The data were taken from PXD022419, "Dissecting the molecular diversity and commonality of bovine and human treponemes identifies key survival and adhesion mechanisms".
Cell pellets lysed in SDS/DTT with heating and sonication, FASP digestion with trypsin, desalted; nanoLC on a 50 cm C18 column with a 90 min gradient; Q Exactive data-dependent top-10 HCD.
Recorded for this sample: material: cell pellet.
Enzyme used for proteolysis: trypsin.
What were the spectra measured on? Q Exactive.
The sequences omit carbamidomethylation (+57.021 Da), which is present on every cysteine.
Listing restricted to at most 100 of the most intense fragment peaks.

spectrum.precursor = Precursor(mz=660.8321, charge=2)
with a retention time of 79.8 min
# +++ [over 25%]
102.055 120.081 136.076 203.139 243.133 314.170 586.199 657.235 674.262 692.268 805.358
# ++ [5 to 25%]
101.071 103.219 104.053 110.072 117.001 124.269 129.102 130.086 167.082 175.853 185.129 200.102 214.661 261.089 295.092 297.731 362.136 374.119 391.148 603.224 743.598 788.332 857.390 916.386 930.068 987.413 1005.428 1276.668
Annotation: y2 (203.139) | immonium E (102.055) | b6-H2O (674.262) | b6 (692.268) | b7 (805.358) | int. ALE (314.170) | int. LE (243.133) | b9-H2O (987.413) | immonium M (104.053) | b9 (1005.428) | b5-H2O (603.224) | a1 (101.071) | b8-H2O (916.386) | b3 (391.148) | y2-H2O (185.129) | int. ME (261.089) | b3-NH3 (374.119) | b7-NH3 (788.332) | int. MET (362.136)
Shortlist:
- QMMETALEAIIA	90%
Modified residues: none
Formula: C56H97N13O19S2
Share of listed intensity explained: 62%
Bond coverage: 5 of 11
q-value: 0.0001
Residues the ladder does not order: Q1-M3, E4-A6, E8-A9, I11-A12